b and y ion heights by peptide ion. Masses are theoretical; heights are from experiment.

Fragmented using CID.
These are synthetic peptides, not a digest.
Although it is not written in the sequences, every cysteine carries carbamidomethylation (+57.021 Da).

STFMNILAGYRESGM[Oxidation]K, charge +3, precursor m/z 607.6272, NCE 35
816.90 -> 999 y14(2+); 743.36 -> 293 y13(2+); 677.84 -> 169 y12(2+); 564.28 -> 128 y10(2+); 472.22 -> 52 y8(2+);
507.74 -> 52 y9(2+); 620.82 -> 32 y11(2+); 189.09 -> 26 b2; 581.24 -> 25 b5; 837.88 -> 23 b15(2+);
336.16 -> 18 b3; 723.35 -> 15 y6; 567.24 -> 14 y5; 694.32 -> 12 b6; 443.71 -> 12 y7(2+);
867.42 -> 11 y15(2+); 467.20 -> 11 b4; 438.20 -> 10 y4; 807.41 -> 10 b7; 764.37 -> 9 b14(2+);
362.18 -> 7 y6(2+); 692.34 -> 6 b12(2+); 735.86 -> 5 b13(2+); 1014.47 -> 4 y9; 878.44 -> 4 b8;
943.43 -> 4 y8; 351.17 -> 3 y3; 886.41 -> 3 y7; 627.82 -> 3 b11(2+); 935.47 -> 3 b9;
294.15 -> 2 y2; 1098.53 -> 2 b10; 284.13 -> 1 y5(2+); 1240.64 -> 1 y11; 1470.70 -> 1 b13

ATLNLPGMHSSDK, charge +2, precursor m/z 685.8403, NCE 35
858.38 -> 999 y8; 667.38 -> 268 b7; 513.30 -> 185 b5; 599.80 -> 160 y11(2+); 1224.57 -> 132 b12;
612.79 -> 118 b12(2+); 971.46 -> 109 y9; 650.32 -> 73 y12(2+); 543.26 -> 71 y10(2+); 573.26 -> 70 y5;
1085.50 -> 66 y10; 761.32 -> 62 y7; 400.22 -> 53 b4; 935.48 -> 49 b9; 436.20 -> 47 y4;
468.24 -> 47 b9(2+); 486.23 -> 35 y9(2+); 610.36 -> 34 b6; 349.17 -> 33 y3; 1022.51 -> 30 b10;
429.69 -> 30 y8(2+); 555.27 -> 29 b11(2+); 798.42 -> 27 b8; 1109.54 -> 23 b11; 704.30 -> 21 y6;
1198.59 -> 15 y11; 286.18 -> 8 b3; 381.17 -> 7 y7(2+); 262.14 -> 7 y2; 352.66 -> 1 y6(2+)

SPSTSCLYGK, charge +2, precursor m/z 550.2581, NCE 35
506.74 -> 999 y9(2+); 915.42 -> 937 y8; 727.34 -> 792 y6; 828.39 -> 463 y7; 367.20 -> 280 y3;
640.31 -> 258 y5; 185.09 -> 240 b2; 458.22 -> 189 y8(2+); 896.38 -> 179 b8; 204.13 -> 174 y2;
733.32 -> 97 b7; 480.28 -> 86 y4; 373.17 -> 64 b4; 272.12 -> 59 b3; 460.20 -> 46 b5;
953.40 -> 36 b9; 1012.48 -> 20 y9; 414.70 -> 19 y7(2+); 364.18 -> 18 y6(2+); 620.23 -> 18 b6;
320.66 -> 2 y5(2+)

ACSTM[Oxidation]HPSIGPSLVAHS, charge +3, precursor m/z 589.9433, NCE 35
768.88 -> 999 y15(2+); 578.25 -> 135 b11(2+); 567.19 -> 101 b5; 532.79 -> 99 y11(2+); 767.40 -> 95 y8;
501.21 -> 94 b9(2+); 725.36 -> 83 y14(2+); 232.08 -> 69 b2; 710.38 -> 52 y7; 529.72 -> 46 b10(2+);
355.70 -> 43 y7(2+); 704.25 -> 31 b6; 526.30 -> 27 y5; 384.21 -> 23 y8(2+); 674.84 -> 20 y13(2+);
1001.42 -> 18 b9; 413.21 -> 18 y4; 444.67 -> 17 b8(2+); 1058.44 -> 15 b10; 763.36 -> 15 b15(2+);
601.32 -> 13 y12(2+); 613.33 -> 13 y6; 880.49 -> 12 y9; 678.31 -> 12 b13(2+); 243.11 -> 11 y2;
314.15 -> 11 y3; 727.84 -> 10 b14(2+); 1064.57 -> 10 y11; 319.11 -> 9 b3; 440.75 -> 8 y9(2+);
848.89 -> 8 y16(2+); 484.26 -> 7 y10(2+); 831.89 -> 6 b16(2+); 401.15 -> 5 b7(2+); 888.33 -> 5 b8;
967.52 -> 5 y10; 621.77 -> 4 b12(2+); 420.15 -> 4 b4; 352.63 -> 3 b6(2+); 801.30 -> 3 b7;
1201.63 -> 1 y12; 207.11 -> 1 y4(2+)

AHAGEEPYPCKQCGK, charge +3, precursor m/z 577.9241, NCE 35
762.33 -> 999 y13(2+); 726.82 -> 269 y12(2+); 439.20 -> 265 y7(2+); 569.26 -> 262 y9(2+); 877.40 -> 174 y7;
595.25 -> 136 b6; 209.10 -> 132 b2; 855.36 -> 79 b8; 280.14 -> 52 b3; 346.65 -> 37 b7(2+);
466.20 -> 26 b5; 692.30 -> 23 b7; 698.31 -> 18 y11(2+); 780.35 -> 14 y6; 1137.52 -> 14 y9;
620.32 -> 13 y5; 620.77 -> 13 b11(2+); 492.22 -> 12 y4; 793.33 -> 11 b14(2+); 364.16 -> 9 y3;
428.19 -> 8 b8(2+); 520.74 -> 7 y8(2+); 1040.47 -> 4 y8; 390.68 -> 4 y6(2+); 684.80 -> 4 b12(2+);
1112.45 -> 3 b10; 337.16 -> 2 b4; 204.13 -> 2 y2; 298.13 -> 2 b6(2+); 476.71 -> 2 b9(2+);
310.66 -> 1 y5(2+); 1395.60 -> 1 y11; 1240.54 -> 1 b11; 1266.56 -> 1 y10; 169.08 -> 1 b4(2+);
952.42 -> 1 b9; 1368.60 -> 1 b12

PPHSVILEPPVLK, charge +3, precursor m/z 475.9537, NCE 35
437.25 -> 999 b8(2+); 553.37 -> 902 y5; 631.36 -> 370 b6; 682.41 -> 328 y6; 372.72 -> 315 b7(2+);
518.27 -> 236 b5; 277.19 -> 212 y5(2+); 795.50 -> 205 y7; 398.25 -> 191 y7(2+); 316.18 -> 188 b6(2+);
454.79 -> 182 y8(2+); 744.44 -> 128 b7; 873.48 -> 85 b8; 259.64 -> 70 b5(2+); 260.20 -> 70 y2;
456.32 -> 63 y4; 583.83 -> 39 b11(2+); 640.37 -> 38 b12(2+); 908.58 -> 22 y8; 419.20 -> 20 b4;
228.66 -> 17 y4(2+); 485.77 -> 11 b9(2+); 147.11 -> 10 y1; 534.30 -> 8 b10(2+); 341.71 -> 8 y6(2+);
504.33 -> 7 y9(2+); 210.11 -> 6 b4(2+); 195.11 -> 1 b2; 970.54 -> 1 b9; 1166.66 -> 1 b11;
547.84 -> 1 y10(2+); 180.14 -> 1 y3(2+)